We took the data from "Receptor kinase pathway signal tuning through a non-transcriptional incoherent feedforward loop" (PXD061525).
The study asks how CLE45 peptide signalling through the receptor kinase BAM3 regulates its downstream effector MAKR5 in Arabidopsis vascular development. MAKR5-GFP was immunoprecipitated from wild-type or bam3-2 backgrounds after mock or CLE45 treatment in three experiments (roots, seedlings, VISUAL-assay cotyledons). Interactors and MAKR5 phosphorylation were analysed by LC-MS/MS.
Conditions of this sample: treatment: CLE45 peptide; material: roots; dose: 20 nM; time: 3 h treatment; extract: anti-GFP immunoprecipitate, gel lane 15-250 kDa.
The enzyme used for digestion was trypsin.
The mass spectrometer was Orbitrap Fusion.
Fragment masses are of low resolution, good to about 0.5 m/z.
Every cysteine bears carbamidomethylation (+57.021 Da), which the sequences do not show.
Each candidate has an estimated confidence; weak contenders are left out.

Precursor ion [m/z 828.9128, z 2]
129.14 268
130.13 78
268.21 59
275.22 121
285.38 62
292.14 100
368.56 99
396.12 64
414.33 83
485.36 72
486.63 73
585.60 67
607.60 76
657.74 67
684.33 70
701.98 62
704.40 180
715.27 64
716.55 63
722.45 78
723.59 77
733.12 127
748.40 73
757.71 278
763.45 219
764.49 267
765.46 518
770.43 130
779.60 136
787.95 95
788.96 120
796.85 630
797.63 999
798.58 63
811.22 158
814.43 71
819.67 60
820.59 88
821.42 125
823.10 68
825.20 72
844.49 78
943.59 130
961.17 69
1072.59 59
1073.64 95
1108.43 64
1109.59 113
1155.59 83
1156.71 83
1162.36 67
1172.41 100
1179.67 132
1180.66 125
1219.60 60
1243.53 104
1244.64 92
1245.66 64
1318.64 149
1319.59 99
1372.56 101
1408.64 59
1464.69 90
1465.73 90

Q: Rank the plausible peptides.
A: KGVEAESIEEM[+15.9949]YKK
Match confidence: 99%
Other possibilities: none found

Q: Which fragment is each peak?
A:
- 275.22: y2 +KK
- 1172.41: y9
- 1243.53: y10 +A
- 1372.56: y11 +E
- 285.38: b3 +KGV
- 414.33: b4 +E
- 485.36: b5 +A
- 814.43: b8 +ESI
- 943.59: b9 +E
- 1072.59: b10 +E
- 1219.60: b11 +M[+15.9949]
- 129.14: y1-H2O
- 825.20: y6-H2O
- 1155.59: y9-NH3
- 268.21: b3-NH3
- 396.12: b4-H2O
- 684.33: b7-NH3
- 1244.64: y10 M+1